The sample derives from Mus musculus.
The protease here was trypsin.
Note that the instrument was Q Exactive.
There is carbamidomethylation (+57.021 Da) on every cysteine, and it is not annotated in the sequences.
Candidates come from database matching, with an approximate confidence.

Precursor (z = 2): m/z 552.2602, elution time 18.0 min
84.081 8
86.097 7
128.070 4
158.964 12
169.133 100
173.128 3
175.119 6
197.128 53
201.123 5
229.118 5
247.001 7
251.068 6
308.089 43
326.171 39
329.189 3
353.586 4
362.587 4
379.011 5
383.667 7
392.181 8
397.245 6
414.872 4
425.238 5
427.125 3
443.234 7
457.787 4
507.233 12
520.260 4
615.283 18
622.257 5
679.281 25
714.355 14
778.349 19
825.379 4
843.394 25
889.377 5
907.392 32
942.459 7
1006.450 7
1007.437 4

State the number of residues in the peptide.
It has 10 residues.

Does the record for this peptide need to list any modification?
Yes, the peptide is modified: oxidation on M8.

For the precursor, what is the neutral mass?
Take the m/z, subtract 1.00728, multiply what remains by 2, and you get 1102.506 Da.

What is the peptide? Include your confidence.
PVEVGDGM[Oxidation]QR (very high, 99%)

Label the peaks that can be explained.
175.119 (y1) | 507.233 (y4) | 622.257 (y5) | 679.281 (y6) | 778.349 (y7) | 907.392 (y8) | 1006.450 (y9) | 197.128 (b2) | 326.171 (b3) | 425.238 (b4) | 443.234 (y4-CH4SO) | 615.283 (y6-CH4SO) | 714.355 (y7-CH4SO) | 843.394 (y8-CH4SO) | 889.377 (y8-H2O) | 942.459 (y9-CH4SO) | 169.133 (a2) | 397.245 (a4) | 520.260 (p-CH4SO 2+) | 201.123 (int. VE-CO) | 229.118 (int. VE)

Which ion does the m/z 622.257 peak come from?
m/z 622.257, ion y5, the last 5 residues (DGMQR), charge 1+.

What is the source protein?
Inter alpha-trypsin inhibitor, heavy chain 4 (Itih4, A6X935), residues 608 to 617.